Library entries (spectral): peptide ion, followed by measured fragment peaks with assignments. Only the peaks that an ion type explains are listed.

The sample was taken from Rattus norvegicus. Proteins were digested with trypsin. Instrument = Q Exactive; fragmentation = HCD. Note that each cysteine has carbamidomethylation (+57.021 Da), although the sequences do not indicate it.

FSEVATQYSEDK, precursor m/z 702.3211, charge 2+
147.11 23 y1+
201.12 16 internal EV-CO
207.11 38 a2+
217.10 55 b2-H2O+
229.12 10 internal EV
235.11 28 b2+
262.14 14 y2+
316.15 17 internal SEV
346.14 62 b3-H2O+
364.15 32 b3+
478.21 27 y4+
641.28 31 y5+
870.38 61 y7+
923.41 11 y8-H2O+
941.42 100 y8+
1040.49 40 y9+
1169.53 26 y10+
1256.56 10 y11+
1257.57 12 y11+ isotope
ID confidence: high

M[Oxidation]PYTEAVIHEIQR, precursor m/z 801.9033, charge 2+
175.12 65 y1+
181.10 41 b2-CH4SO+
245.09 30 b2+
344.16 33 b3-CH4SO+
390.15 31 b3-H2O+
408.16 56 b3+
545.30 29 y4+
682.36 65 y5+
769.90 30 p-CH4SO++
795.45 48 y6+
894.51 33 y7+
965.55 67 y8+
1094.58 39 y9+
1195.64 100 y10+
1358.70 33 y11+
ID confidence: high

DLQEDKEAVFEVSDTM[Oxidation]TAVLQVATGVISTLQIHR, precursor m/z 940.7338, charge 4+
175.12 23 y1+
201.12 38 a2+
229.12 20 b2+
242.15 28 internal LQ
249.09 12 internal TM[Oxidation]
277.12 40 internal FE
312.18 25 y2+
357.18 23 b3+
425.26 18 y3+
553.32 19 y4+
588.29 13 b10++
652.80 12 b11++
666.40 19 y5+
767.46 23 y6+
818.49 18 y15++
854.49 70 y7+
858.38 23 b7+
903.54 13 y17++
929.42 48 b8+
954.07 17 y18++
967.57 71 y8+
1028.49 100 b9+
1066.64 16 y9+
1123.66 63 y10+
1175.56 38 b10+
1179.14 21 y22++
1224.71 61 y11+
1295.75 88 y12+
1304.60 53 b11+
1394.81 36 y13+
1403.67 27 b12+
1522.87 32 y14+
1635.96 33 y15+
ID confidence: high

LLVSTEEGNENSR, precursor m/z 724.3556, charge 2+
159.11 6 internal VS-CO
175.12 6 y1+
187.11 8 internal VS
189.09 5 internal ST
199.18 81 a2+
227.18 100 b2+
326.24 10 b3+
505.24 7 y4+
676.30 31 y6+
805.34 35 y7+
934.38 20 y8+
1035.43 30 y9+
1104.46 7 y10-H2O+
1122.46 85 y10+
1221.53 36 y11+
ID confidence: high